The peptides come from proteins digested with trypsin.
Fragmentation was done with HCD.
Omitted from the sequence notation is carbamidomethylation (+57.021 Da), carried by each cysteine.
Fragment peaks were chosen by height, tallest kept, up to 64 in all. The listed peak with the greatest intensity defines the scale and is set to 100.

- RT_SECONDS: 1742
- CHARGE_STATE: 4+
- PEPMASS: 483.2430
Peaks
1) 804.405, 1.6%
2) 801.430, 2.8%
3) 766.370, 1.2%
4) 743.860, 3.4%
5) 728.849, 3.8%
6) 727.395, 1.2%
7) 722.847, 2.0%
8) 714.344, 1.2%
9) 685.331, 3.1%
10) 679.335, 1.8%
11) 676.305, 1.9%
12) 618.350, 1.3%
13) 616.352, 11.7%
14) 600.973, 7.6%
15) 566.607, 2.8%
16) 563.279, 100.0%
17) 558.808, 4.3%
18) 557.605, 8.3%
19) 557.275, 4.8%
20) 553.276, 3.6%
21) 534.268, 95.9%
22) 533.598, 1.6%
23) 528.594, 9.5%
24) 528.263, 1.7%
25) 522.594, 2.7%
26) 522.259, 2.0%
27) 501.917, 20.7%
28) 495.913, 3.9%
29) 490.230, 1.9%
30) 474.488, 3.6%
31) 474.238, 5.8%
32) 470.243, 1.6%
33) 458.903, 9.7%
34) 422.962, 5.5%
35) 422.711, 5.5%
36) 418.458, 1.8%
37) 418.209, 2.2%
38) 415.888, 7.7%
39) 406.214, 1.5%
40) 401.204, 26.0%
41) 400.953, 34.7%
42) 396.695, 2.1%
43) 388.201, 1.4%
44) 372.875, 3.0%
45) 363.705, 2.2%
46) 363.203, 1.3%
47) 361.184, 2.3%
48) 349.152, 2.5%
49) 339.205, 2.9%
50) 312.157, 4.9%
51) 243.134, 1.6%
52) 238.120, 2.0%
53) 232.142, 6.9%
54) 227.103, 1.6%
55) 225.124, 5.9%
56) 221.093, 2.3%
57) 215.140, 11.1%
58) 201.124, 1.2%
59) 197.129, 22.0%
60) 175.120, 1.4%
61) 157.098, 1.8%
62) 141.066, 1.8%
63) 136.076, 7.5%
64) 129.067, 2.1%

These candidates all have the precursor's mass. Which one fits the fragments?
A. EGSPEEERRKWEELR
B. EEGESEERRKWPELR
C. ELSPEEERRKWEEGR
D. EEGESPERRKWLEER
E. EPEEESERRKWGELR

The peptide is ELSPEEERRKWEEGR (C). Matching b and y ions: 2 for A, 2 for B, 15 for C, 2 for D and 4 for E.

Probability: 99%
Assigned peaks:
* 175.120 = y1
* 232.142 = y2
* 361.184 = y3
* 490.230 = y4
* 676.305 = y5
* 804.405 = y6
* 558.808 = y8++
* 372.875 = y8+++
* 415.888 = y9+++
* 458.903 = y10+++
* 501.917 = y11+++
* 534.268 = y12+++
* 400.953 = y12++++
* 563.279 = y13+++
* 422.711 = y13++++
* 600.973 = y14+++
* 243.134 = b2
* 679.335 = y10-NH3++
* 743.860 = y11-NH3++
* 225.124 = b2-H2O
* 312.157 = b3-H2O
* 215.140 = a2
* 201.124 = internal LS
* 227.103 = internal PE
* 401.204 = y12++++ 13C
* 422.962 = y13++++ 13C